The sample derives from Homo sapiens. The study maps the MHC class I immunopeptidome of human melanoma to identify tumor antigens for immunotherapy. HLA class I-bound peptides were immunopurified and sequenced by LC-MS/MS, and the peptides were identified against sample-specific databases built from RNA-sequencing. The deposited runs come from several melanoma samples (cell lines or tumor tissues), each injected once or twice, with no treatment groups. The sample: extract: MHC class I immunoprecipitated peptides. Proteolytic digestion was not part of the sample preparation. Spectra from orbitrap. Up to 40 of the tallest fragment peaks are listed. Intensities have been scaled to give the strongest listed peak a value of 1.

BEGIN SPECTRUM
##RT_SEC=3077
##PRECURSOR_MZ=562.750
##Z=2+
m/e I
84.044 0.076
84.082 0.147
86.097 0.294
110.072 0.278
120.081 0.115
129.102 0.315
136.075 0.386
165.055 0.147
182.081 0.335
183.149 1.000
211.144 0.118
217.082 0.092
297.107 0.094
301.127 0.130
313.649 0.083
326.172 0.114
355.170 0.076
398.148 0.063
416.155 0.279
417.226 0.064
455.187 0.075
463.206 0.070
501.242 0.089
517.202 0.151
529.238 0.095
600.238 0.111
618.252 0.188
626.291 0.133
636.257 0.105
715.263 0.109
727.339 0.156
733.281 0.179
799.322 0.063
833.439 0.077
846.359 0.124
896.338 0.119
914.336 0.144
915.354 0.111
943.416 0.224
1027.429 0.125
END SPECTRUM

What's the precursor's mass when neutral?
By the relation M = (m/z − 1.00728) × 2, M is 1123.485 Da.

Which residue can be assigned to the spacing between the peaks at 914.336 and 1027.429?
The interval measures 113.093 and matches leucine or isoleucine (L/I), residue mass 113.084.

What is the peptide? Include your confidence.
PIDYHTTDY
Match confidence: very high, 99%

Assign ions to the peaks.
86.097: Imm-L/I | 110.072: Imm-H | 136.075: Imm-Y | 182.081: y1 | 183.149: a2 | 211.144: b2 | 217.082: internal-TD | 297.107: y2 | 301.127: internal-YH | 313.649: b5++ | 326.172: b3 | 355.170: b6-H2O++ | 398.148: y3 | 416.155: internal-DYH | 455.187: internal-HTTD | 463.206: b8-H2O++ | 517.202: internal-DYHT | 529.238: internal-IDYH | 618.252: y5-H2O | 626.291: b5 | 636.257: y5 | 727.339: b6 | 799.322: y6 | 896.338: y7-H2O | 914.336: y7 | 943.416: b8 | 1027.429: y8

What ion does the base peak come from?
The ion a2 gives the peak at m/z 183.149; it corresponds to the first 2 residues (PI), charge 1+, minus CO.

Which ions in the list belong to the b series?
b2, b3, b5, b6 and b8.

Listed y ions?
y1, y2, y3, y5, y6, y7 and y8.

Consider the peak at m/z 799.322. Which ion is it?
The peak at m/z 799.322 is y6: the last 6 residues (YHTTDY), charge 1+.